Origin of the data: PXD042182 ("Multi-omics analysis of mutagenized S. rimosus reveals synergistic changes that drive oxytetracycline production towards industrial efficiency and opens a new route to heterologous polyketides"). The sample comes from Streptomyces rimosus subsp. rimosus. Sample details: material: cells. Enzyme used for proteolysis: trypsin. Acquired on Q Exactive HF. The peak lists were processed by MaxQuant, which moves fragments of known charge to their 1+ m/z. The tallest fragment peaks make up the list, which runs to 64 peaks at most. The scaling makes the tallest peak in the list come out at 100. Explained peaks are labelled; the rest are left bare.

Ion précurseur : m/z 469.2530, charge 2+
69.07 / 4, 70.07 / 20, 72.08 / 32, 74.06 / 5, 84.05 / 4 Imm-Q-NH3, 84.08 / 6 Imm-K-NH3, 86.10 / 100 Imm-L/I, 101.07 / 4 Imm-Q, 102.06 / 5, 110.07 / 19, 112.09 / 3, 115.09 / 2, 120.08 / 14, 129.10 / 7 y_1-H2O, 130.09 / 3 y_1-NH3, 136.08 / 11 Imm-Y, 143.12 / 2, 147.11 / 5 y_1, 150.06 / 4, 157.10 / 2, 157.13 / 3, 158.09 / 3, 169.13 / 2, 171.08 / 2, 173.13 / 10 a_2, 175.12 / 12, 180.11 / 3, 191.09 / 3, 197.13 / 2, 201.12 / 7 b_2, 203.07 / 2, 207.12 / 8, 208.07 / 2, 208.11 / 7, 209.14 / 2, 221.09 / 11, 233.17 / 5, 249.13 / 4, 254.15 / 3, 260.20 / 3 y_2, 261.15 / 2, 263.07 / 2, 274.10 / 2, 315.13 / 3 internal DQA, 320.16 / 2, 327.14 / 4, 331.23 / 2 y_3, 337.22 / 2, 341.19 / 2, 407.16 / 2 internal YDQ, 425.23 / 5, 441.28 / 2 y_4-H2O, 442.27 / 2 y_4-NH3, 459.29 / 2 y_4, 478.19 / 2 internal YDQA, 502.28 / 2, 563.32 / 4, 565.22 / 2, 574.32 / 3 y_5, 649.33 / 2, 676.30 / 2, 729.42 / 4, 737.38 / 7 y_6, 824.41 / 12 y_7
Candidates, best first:
1. ISYDQALK 99%
Modifications: none; Molecular formula: C42H68N10O14; Calculated monoisotopic mass: 936.4916 Da; Precursor mass error: -0.2 ppm; Matched intensity: 47%; From protein: Peptidase propeptide and YPEB domain protein (SRIMR7_08755, A0ABY3YWB7); Protein positions: 17-24; Protein's organism: Streptomyces rimosus; Measured neutral mass: 936.491 Da; Residues whose order the peaks leave open: none